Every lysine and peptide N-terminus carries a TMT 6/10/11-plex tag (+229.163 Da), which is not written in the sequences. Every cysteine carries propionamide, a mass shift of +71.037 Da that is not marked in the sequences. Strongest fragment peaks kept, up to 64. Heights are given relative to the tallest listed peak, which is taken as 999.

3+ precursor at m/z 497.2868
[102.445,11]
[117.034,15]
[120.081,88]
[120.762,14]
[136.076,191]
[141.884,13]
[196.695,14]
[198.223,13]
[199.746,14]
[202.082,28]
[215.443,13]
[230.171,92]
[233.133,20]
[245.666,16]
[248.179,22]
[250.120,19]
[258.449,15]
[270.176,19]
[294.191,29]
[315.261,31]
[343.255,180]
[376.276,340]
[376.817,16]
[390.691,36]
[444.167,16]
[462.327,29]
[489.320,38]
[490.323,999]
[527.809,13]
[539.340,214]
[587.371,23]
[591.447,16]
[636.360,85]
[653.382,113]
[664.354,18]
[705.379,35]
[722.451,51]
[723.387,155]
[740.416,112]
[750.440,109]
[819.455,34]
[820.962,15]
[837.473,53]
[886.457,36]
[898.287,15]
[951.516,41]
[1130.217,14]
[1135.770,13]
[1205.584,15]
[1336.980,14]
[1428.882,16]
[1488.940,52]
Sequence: LFPYSNYK
Confidence: very high
Alternatives: none
Modified residues: only the fixed ones; Explained intensity: 84%; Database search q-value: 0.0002; Protein match: Neurofascin (Nfasc, A0A087WPX3); Position in protein: 898-905; Taxon: Mus musculus; Observed mass: 1488.839 Da; Residues whose order the peaks leave open: none
Annotation: imm. F = 120.081; imm. Y = 136.076; SN internal = 202.082; whole tag = 230.171; y2^2 = 270.176; a1 = 315.261; b1 = 343.255; y1 = 376.276; a2 = 462.327; b2 = 490.323; y2 = 539.340; b3 = 587.371; y3-NH3 = 636.360; y3 = 653.382; a4 = 722.451; y4-NH3 = 723.387; y4 = 740.416; b4 = 750.440; b5-H2O = 819.455; b5 = 837.473; y5-NH3 = 886.457; b6 = 951.516

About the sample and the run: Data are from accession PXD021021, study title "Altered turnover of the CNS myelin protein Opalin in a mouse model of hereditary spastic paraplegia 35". Biological source: Mus musculus. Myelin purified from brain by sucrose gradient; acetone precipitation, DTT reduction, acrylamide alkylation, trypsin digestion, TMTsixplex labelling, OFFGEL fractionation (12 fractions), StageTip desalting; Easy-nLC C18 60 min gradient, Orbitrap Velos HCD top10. enzyme=trypsin. MS instrument: LTQ Orbitrap Velos. These are deconvoluted peaks, so an ion of higher charge, the precursor included, can appear at its 1+ m/z.